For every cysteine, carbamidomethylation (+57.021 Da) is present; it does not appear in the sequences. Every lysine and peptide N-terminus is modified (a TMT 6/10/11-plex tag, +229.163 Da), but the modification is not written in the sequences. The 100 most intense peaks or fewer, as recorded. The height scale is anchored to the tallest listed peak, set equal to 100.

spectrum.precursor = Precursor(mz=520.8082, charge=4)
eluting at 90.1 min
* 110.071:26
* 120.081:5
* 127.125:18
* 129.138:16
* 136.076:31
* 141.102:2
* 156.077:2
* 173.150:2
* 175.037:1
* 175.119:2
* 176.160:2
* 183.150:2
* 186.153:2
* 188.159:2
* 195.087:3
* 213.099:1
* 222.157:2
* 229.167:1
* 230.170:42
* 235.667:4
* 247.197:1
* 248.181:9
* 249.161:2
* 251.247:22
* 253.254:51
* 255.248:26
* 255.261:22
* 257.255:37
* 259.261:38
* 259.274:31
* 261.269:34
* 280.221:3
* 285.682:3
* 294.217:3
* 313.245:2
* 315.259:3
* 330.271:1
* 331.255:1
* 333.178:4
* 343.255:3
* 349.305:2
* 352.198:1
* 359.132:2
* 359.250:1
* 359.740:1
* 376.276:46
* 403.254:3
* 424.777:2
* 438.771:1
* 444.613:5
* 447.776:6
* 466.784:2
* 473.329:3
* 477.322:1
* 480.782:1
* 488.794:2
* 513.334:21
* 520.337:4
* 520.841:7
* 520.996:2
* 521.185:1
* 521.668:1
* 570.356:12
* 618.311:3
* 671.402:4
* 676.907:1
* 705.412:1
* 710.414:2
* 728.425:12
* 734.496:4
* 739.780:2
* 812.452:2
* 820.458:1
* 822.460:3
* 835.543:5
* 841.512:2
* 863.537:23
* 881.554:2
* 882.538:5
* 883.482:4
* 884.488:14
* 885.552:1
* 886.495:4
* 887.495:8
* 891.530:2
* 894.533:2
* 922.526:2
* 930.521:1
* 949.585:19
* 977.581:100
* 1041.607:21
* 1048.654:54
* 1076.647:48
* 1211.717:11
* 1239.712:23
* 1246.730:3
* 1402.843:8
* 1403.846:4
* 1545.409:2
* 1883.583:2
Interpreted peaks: 376.276 is y(1) +K; 513.334 is y(2) +H; 570.356 is y(3) +G; 285.682 is y(3)++; 671.402 is y(4) +T; 728.425 is y(5) +G; 841.512 is y(6) +I; 294.217 is b(1)++ +K; 734.496 is b(2) +F; 863.537 is b(3) +E; 977.581 is b(4) +N; 1076.647 is b(5) +V; 1239.712 is b(6) +Y; 676.907 is b(7)++ +I; 705.412 is b(8)++ +G; 359.250 is y(1)-NH3; 710.414 is y(5)-H2O; 480.782 is b(4)-NH3++; 835.543 is a(3); 949.585 is a(4); 1048.654 is a(5); 1211.717 is a(6); 110.071 is imm H; 120.081 is imm F; 136.076 is imm Y; 230.170 is whole tag; 127.125 is reporter ion; 129.138 is reporter ion
Possible sequences:
  KFENVYIGTGHK [firm]
Chemical formula: C88[13C]12H157N20[15N]3O24 | Calculated monoisotopic mass: 2079.2085 Da | Precursor error: -2.3 ppm | Precursor neutral mass: 2079.204 Da | Order not shown by the fragments: none

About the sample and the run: Source species: Mytilus galloprovincialis. Sample conditions: material: oocytes; multiplexed conditions: seawater control, DMSO 1.5 M, ethylene glycol 1.5 M, each cryoprotectant with flash freezing or monitored slow freezing; fraction: 7. The digest was prepared with trypsin. The experiment used LTQ Orbitrap Elite as its mass spectrometer.